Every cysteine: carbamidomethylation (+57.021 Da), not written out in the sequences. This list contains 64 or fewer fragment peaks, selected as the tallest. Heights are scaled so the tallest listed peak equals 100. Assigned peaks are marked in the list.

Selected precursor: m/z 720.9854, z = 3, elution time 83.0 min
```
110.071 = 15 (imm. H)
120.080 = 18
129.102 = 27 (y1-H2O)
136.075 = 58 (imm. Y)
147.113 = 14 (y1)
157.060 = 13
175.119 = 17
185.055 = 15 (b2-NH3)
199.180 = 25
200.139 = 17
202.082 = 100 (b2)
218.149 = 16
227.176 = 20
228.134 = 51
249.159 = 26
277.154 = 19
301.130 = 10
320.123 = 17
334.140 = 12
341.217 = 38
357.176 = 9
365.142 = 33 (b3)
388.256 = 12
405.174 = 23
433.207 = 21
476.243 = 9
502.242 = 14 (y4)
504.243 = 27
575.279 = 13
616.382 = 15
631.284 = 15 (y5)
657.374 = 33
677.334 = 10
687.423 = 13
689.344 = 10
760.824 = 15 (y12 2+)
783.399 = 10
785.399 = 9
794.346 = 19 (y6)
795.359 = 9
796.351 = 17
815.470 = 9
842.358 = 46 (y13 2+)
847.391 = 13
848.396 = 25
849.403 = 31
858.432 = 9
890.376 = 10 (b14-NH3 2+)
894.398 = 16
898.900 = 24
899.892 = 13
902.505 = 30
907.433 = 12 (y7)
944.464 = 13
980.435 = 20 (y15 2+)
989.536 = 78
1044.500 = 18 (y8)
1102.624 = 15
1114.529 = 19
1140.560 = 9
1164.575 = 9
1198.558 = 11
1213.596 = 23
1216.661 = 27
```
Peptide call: SNYLYEESMHIYEHSMK [high]
Modified residues: none
Calculated monoisotopic mass: 2159.9292 Da
Matched intensity: 32%
Backbone bonds with an ion: 10 of 16
Probable second peptide in the scan: IINISSQAGTVALR/2 at m/z 721.92, with 175.119 y1, 227.176 b2, 341.217 b3, 815.470 y8, 902.505 y9, 989.536 y10, 1102.624 y11, 1216.661 y12

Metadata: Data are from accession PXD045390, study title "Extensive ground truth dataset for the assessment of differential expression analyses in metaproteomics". The peptides come from proteins digested with trypsin. Acquisition details: instrument Orbitrap Exploris 480, fragmentation HCD.